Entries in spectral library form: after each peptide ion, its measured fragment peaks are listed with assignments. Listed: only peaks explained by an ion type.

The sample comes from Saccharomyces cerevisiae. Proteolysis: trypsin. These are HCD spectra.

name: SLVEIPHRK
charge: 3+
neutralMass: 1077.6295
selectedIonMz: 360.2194
masses: [110.072, 129.103, 147.114, 173.129, 201.125, 269.170, 440.265, 537.328, 650.416, 779.454]
heights: [0.273, 0.568, 0.236, 1.000, 0.278, 0.159, 0.108, 0.672, 0.141, 0.129]
ion: ["H immonium", "y1-H2O+", "y1+", "a2+", "b2+", "y4++", "y3+", "y4+", "y5+", "y6+"]
ID confidence: 0.99